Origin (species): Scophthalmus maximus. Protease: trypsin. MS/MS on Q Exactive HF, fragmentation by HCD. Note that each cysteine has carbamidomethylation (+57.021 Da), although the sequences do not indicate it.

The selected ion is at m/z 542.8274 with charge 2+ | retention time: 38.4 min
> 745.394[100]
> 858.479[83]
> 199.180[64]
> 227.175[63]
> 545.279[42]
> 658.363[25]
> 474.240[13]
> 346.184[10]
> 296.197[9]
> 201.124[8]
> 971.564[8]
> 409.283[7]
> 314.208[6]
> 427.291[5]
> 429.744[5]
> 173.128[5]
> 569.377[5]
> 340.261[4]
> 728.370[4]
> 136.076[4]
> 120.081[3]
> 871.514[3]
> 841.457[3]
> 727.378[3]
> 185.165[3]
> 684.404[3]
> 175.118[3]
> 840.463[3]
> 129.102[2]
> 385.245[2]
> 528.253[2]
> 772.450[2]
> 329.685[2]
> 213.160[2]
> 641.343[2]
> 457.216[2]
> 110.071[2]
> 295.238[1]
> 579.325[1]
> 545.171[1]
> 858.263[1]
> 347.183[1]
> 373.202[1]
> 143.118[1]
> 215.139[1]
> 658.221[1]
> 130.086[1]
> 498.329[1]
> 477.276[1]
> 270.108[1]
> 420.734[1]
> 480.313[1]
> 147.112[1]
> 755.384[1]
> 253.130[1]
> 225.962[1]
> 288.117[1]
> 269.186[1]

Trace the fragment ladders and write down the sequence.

The neutral mass of the precursor (m/z 542.8274, 2+) is 1083.640 Da.

y ladder (C-terminus first), start = water + proton (19.018):
y1 175.118: +156.100 = R
y3 346.184: +171.066 = tentatively G + N, order unknown
y4 474.240: +128.056 = Q
y5 545.279: +71.039 = A
y6 658.363: +113.084 = L/I
y7 745.394: +87.031 = S
y8 858.479: +113.085 = L/I
y9 971.564: +113.085 = L/I
Whole peptide (MH+) minus the last y ion: 113.08 = L/I

b series, read from the N-terminus, starting from a proton (1.007):
b2 227.175: +226.168 = a gap consistent with L/I + L/I
b3 340.261: +113.086 = L/I
b4 427.291: +87.030 = S

These steps get as far as LLLSLAQ(171.066 Da)R, leaving the gaps open. L = Leu or Ile.

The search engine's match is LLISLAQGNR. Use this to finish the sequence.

171.066: GN, 171.064 by calculation
The whole peptide comes to 1083.640 Da, against 1083.640 measured.

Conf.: confident
Assigned peaks: 175.118 (y1) | 346.184 (y3) | 474.240 (y4) | 545.279 (y5) | 658.363 (y6) | 329.685 (y6++) | 745.394 (y7) | 373.202 (y7++) | 858.479 (y8) | 429.744 (y8++) | 971.564 (y9) | 227.175 (b2) | 340.261 (b3) | 427.291 (b4) | 457.216 (y4-NH3) | 528.253 (y5-NH3) | 641.343 (y6-NH3) | 727.378 (y7-H2O) | 728.370 (y7-NH3) | 840.463 (y8-H2O) | 841.457 (y8-NH3) | 420.734 (y8-H2O++) | 477.276 (y9-H2O++) | 409.283 (b4-H2O) | 199.180 (a2) | 173.128 (int IS-CO) | 201.124 (int IS) | 296.197 (int LIS-H2O) | 314.208 (int LIS) | 385.245 (int ISLA)